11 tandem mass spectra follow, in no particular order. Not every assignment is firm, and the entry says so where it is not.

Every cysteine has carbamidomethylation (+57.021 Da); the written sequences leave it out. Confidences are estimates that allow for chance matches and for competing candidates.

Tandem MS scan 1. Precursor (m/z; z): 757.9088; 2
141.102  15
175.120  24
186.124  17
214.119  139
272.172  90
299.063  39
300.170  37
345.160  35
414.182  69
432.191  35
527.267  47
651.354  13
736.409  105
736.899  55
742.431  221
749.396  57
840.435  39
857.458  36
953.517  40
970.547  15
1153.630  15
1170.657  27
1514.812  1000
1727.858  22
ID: [Carbamyl]-AVMSLIDSNIRPR (high)
Chemical formula: C63H111N21O20S | Error: -0.3 ppm | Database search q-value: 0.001 | Protein: Dihydroxy-acid dehydratase (ilvD, A0A060HN71)
Matched peaks: y1+ = 175.120, y2+ = 272.172, y6+ = 742.431, y7+ = 857.458, y8+ = 970.547, y10+ = 1170.657, y11++ = 651.354, b2+ = 214.119, b3+ = 345.160, b4+ = 432.191, y7-NH3+ = 840.435, y8-NH3+ = 953.517, y10-NH3+ = 1153.630, b4-H2O+ = 414.182, b5-H2O+ = 527.267, a2+ = 186.124, prec-NH3++ = 749.396, prec+ = 1514.812

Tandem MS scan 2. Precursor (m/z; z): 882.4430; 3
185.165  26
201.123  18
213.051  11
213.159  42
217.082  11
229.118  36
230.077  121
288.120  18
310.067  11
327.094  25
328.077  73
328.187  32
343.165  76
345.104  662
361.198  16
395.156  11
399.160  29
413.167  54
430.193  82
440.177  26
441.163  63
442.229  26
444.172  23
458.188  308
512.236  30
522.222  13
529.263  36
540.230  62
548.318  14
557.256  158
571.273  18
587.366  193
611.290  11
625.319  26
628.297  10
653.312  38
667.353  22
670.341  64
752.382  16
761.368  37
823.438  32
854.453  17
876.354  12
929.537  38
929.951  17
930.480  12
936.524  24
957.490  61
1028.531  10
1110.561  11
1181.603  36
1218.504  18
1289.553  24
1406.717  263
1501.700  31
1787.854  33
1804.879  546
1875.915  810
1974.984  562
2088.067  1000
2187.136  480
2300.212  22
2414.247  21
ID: DNDLVLVAPWDFQSDRADIIWR selected as M+1 (very high)
Chemical formula: C120H178N32O36 | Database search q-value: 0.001
Matched peaks: y2+ = 361.198, y4+ = 587.366, y7+ = 929.537, y11+ = 1406.717, y14+ = 1804.879, y15+ = 1875.915, y16+ = 1974.984, y17+ = 2088.067, y18+ = 2187.136, y19+ = 2300.212, b2+ = 230.077, b3+ = 345.104, b4+ = 458.188, b5+ = 557.256, b6+ = 670.341, y14-NH3+ = 1787.854, y15-NH3++ = 929.951, b2-NH3+ = 213.051, b3-H2O+ = 327.094, b3-NH3+ = 328.077, b4-H2O+ = 440.177, b4-NH3+ = 441.163, b5-NH3+ = 540.230, b6-NH3+ = 653.312, b7-NH3+ = 752.382, a4+ = 430.193, a5+ = 529.263, internal-LV-CO = 185.165, internal-DL-CO = 201.123, internal-LV = 213.159, internal-DL = 229.118, internal-DLV = 328.187, internal-NDLV = 442.229

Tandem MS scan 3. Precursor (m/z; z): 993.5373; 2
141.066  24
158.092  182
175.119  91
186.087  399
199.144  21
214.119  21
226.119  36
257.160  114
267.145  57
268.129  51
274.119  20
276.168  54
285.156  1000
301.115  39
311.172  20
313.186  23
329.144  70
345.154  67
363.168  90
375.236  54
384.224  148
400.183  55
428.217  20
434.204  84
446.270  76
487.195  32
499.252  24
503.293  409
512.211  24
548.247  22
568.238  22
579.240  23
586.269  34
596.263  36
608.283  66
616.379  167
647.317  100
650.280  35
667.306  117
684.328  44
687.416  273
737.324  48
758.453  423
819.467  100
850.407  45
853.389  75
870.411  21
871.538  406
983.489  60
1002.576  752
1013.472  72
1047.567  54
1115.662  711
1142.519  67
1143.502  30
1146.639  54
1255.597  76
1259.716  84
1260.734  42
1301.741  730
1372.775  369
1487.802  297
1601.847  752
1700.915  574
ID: NAVVNDAWLMLAAIGAVTR selected as M+1 (very high)
Chemical formula: C88H145N25O25S | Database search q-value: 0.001 | Protein: Luciferase-like monooxygenase family protein (NVIE_015060, A0A060HKE5)
Matched peaks: y1+ = 175.119, y2+ = 276.168, y3+ = 375.236, y4+ = 446.270, y5+ = 503.293, y6+ = 616.379, y7+ = 687.416, y8+ = 758.453, y9+ = 871.538, y10+ = 1002.576, y11+ = 1115.662, y12+ = 1301.741, y13+ = 1372.775, y14+ = 1487.802, y15+ = 1601.847, y16+ = 1700.915, b2+ = 186.087, b3+ = 285.156, b4+ = 384.224, b7+ = 684.328, b8+ = 870.411, b9+ = 983.489, b3-H2O+ = 267.145, b3-NH3+ = 268.129, b6-NH3+ = 596.263, b7-NH3+ = 667.306, b8-NH3+ = 853.389, a2+ = 158.092, a3+ = 257.160, internal-VV = 199.144, internal-VN = 214.119, internal-NDA = 301.115, internal-VVN = 313.186, internal-VND = 329.144, internal-VNDA = 400.183, internal-VVND = 428.217, internal-NDAW = 487.195

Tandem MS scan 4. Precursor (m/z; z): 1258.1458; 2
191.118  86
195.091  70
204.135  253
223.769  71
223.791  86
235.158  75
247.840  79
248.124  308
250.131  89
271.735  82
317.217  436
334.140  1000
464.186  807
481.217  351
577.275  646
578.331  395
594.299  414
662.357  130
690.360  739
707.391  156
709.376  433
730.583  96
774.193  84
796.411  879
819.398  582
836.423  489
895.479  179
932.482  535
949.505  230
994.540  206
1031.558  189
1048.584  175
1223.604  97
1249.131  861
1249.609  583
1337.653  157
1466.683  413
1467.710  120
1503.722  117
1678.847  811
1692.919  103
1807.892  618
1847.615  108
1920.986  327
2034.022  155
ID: QSAGHLIELVENNDVVSMGGFIGK selected as M+1 (high)
Chemical formula: C109H176N30O36S | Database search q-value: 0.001 | Protein: Putative aspartokinase (NVIE_021110, A0A060HLL3)
Matched peaks: y2+ = 204.135, y3+ = 317.217, y6+ = 578.331, y7+ = 709.376, y8+ = 796.411, y9+ = 895.479, y10+ = 994.540, y12+ = 1223.604, y13+ = 1337.653, y14+ = 1466.683, y16+ = 1678.847, y17+ = 1807.892, y18+ = 1920.986, y19+ = 2034.022, b5+ = 481.217, b6+ = 594.299, b7+ = 707.391, b8+ = 836.423, b9+ = 949.505, b10+ = 1048.584, b5-NH3+ = 464.186, b6-NH3+ = 577.275, b7-NH3+ = 690.360, b8-NH3+ = 819.398, b9-NH3+ = 932.482, b10-NH3+ = 1031.558, b14-NH3+ = 1503.722, prec-NH3++ = 1249.131

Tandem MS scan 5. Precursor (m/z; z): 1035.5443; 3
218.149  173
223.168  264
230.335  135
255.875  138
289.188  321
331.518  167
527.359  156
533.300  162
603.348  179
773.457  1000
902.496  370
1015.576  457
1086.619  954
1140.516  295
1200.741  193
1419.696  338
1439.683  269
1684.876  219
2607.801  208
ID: KVLLEYGDDSVAELGEAQVALEGISNIAAK selected as M+2 (high); or KVLLEYGDDSVAELGEAQ[Deamidated]VALEGISNIAAK selected as M+1 (very low)
The 1 Da shift has two readings: isotope or deamidation.
Chemical formula: C136H224N34O48 | Protein: Putative thymidylate synthase ThyX (thyX, A0A060HC10)
Matched peaks, taking the likeliest candidate: y2+ = 218.149, y3+ = 289.188, y6+ = 603.348, y8+ = 773.457, y9+ = 902.496, y10+ = 1015.576, y11+ = 1086.619, b13+ = 1419.696

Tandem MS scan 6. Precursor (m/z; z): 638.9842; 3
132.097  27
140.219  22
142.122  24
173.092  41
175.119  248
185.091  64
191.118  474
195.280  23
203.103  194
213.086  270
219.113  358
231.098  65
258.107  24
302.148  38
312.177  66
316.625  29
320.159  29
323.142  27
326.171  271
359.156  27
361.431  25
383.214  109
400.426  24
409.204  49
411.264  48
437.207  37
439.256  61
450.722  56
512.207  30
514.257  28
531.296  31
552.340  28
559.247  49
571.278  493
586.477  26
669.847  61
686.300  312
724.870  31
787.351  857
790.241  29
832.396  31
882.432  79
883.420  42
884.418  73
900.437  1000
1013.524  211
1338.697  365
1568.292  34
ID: FATEQPDLILTN[Deamidated]GMAHR (very high)
Chemical formula: C83H131N23O27S | Error: +0.1 ppm | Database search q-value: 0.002 | Protein: Copper-containing nitrite reductase (nirK, A0A060HKX3)
Matched peaks: y1+ = 175.119, y2+ = 312.177, y3+ = 383.214, y4+ = 514.257, y5+ = 571.278, y6+ = 686.300, y7+ = 787.351, y8+ = 900.437, y8++ = 450.722, y9+ = 1013.524, y12+ = 1338.697, y12++ = 669.847, b2+ = 219.113, b3+ = 320.159, y8-H2O+ = 882.432, y8-NH3+ = 883.420, y13-H2O++ = 724.870, b3-H2O+ = 302.148, b5-H2O+ = 559.247, b8-H2O+ = 884.418, a2+ = 191.118, internal-AT = 173.092, internal-PD-CO = 185.091, internal-TE-CO = 203.103, internal-PD = 213.086, internal-TE = 231.098, internal-EQ = 258.107, internal-PDL = 326.171, internal-TEQ = 359.156, internal-PDLI = 439.256, internal-PDLIL = 552.340

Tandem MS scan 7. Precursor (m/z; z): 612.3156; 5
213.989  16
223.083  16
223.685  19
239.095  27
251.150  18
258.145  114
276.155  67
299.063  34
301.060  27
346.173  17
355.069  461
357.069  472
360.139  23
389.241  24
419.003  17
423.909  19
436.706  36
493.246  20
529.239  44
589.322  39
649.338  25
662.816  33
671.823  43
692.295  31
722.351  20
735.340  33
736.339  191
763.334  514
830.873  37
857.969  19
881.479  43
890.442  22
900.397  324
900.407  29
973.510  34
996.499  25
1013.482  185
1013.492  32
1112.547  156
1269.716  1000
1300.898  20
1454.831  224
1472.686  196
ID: NREEYAHIVTEEMGKPVRQSLAEIEK selected as M+1 (very high)
Chemical formula: C131H214N38O44S | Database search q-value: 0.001 | Protein: Succinate-semialdehyde dehydrogenase (gabD, A0A060HQR8)
Matched peaks: y2+ = 276.155, y3+ = 389.241, y5+ = 589.322, y11+ = 1269.716, y11+++ = 423.909, y13+ = 1454.831, y15++ = 857.969, b4+ = 529.239, b5+ = 692.295, b6+ = 763.334, b7+ = 900.397, b8+ = 1013.482, b9+ = 1112.547, b11++ = 671.823, b12++ = 736.339, y2-H2O+ = 258.145, b11-H2O++ = 662.816, a6+ = 735.340, internal-HI = 251.150, internal-TEE = 360.139

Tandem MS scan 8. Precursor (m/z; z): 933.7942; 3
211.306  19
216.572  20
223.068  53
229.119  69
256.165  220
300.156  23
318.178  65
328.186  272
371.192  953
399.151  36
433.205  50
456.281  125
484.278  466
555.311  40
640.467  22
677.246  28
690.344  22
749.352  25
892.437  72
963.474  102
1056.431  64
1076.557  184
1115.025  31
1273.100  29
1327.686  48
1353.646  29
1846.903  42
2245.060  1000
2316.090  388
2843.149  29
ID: [Carbamyl]-LVDIAPEGDYDIEHIIATTEKDGNK (low)
Matched peaks: y3+ = 318.178, y4+ = 433.205, y6+ = 690.344, y8+ = 892.437, y9+ = 963.474, y10+ = 1076.557, y16+ = 1846.903, y20+ = 2245.060, y21+ = 2316.090, b2+ = 256.165, b3+ = 371.192, b4+ = 484.278, b5+ = 555.311, a4+ = 456.281, internal-DI = 229.119, internal-DIA = 300.156, internal-VDI = 328.186, internal-PEGD = 399.151

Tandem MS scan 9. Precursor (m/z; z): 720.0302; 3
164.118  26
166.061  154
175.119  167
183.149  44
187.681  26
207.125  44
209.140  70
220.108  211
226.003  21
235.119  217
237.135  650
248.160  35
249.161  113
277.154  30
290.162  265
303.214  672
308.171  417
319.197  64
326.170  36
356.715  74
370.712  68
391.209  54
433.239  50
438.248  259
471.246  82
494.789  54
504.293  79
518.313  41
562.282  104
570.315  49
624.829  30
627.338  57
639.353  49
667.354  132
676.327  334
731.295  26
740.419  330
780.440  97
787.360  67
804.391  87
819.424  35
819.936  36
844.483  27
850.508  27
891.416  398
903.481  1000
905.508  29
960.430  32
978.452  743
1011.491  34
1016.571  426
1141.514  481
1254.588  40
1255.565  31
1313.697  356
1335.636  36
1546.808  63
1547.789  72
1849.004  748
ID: VHPHVGIYLYSSQNENATK selected as M+1 (very high)
Chemical formula: C96H145N27O30 | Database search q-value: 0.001 | Protein: DNA-directed RNA polymerase subunit beta (rpoB, A0A060HG39)
Matched peaks: y2+ = 248.160, y3+ = 319.197, y4+ = 433.239, y5+ = 562.282, y6+ = 676.327, y7+ = 804.391, y8+ = 891.416, y9+ = 978.452, y10+ = 1141.514, y11+ = 1254.588, b2+ = 237.135, b4+ = 471.246, b5+ = 570.315, b6+ = 627.338, b7+ = 740.419, b7++ = 370.712, b8+ = 903.481, b9+ = 1016.571, y7-NH3+ = 787.360, y9-H2O+ = 960.430, b11-H2O++ = 624.829, a2+ = 209.140, internal-HP-CO = 207.125, internal-HP = 235.119, internal-IY-CO = 249.161, internal-IY = 277.154, internal-PHVG = 391.209, internal-PHVGI = 504.293, internal-PHVGIY = 667.354

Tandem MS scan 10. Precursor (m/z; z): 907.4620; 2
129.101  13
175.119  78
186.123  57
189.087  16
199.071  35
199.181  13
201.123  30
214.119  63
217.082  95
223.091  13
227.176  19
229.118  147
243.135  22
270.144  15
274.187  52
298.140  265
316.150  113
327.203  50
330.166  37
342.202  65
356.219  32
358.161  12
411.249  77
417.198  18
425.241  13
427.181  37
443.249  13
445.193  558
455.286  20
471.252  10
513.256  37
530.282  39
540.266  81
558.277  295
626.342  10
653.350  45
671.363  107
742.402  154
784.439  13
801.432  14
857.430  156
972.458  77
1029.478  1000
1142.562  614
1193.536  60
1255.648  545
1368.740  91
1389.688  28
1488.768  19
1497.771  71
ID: DTVEILLGDDSMLHVR selected as M+1 (very high)
Chemical formula: C77H129N21O27S | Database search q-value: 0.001 | Protein: DNA polymerase sliding clamp (pcn, A0A060HU81)
Matched peaks: y1+ = 175.119, y2+ = 274.187, y3+ = 411.249, y6+ = 742.402, y7+ = 857.430, y8+ = 972.458, y9+ = 1029.478, y10+ = 1142.562, y11+ = 1255.648, y12+ = 1368.740, y13+ = 1497.771, b2+ = 217.082, b3+ = 316.150, b4+ = 445.193, b5+ = 558.277, b6+ = 671.363, b7+ = 784.439, b2-H2O+ = 199.071, b3-H2O+ = 298.140, b4-H2O+ = 427.181, b5-H2O+ = 540.266, b6-H2O+ = 653.350, a2+ = 189.087, a4+ = 417.198, a5+ = 530.282, internal-IL-CO = 199.181, internal-TV = 201.123, internal-IL = 227.176, internal-VE = 229.118, internal-EI = 243.135, internal-TVE = 330.166, internal-VEI = 342.202, internal-EIL = 356.219, internal-TVEI = 443.249, internal-VEIL = 455.286

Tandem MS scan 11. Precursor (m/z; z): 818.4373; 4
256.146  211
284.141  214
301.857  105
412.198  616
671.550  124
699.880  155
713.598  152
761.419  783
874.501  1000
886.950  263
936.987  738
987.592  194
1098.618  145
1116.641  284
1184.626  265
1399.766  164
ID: DDRIVITEIEHHSNIVPWQILTQEKGAK selected as M+1 (low); or DDRIVITEIEHHSNIVPWQ[Deamidated]ILTQEKGAK (very low)
The 1 Da shift has two readings: isotope or deamidation.
Matched peaks, taking the likeliest candidate: y7+ = 761.419, y8+ = 874.501, y9+ = 987.592, y12++ = 699.880, b10+ = 1184.626, b15++ = 886.950, y10-NH3+ = 1098.618, internal-PW-CO = 256.146, internal-PW = 284.141, internal-PWQ = 412.198

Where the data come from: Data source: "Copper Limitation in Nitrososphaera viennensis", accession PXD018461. The sample material stems from Nitrososphaera viennensis EN76. Digestion was done with trypsin. Run on Q Exactive Plus. Where isotope peaks gave a fragment's charge, it was converted to its singly charged m/z.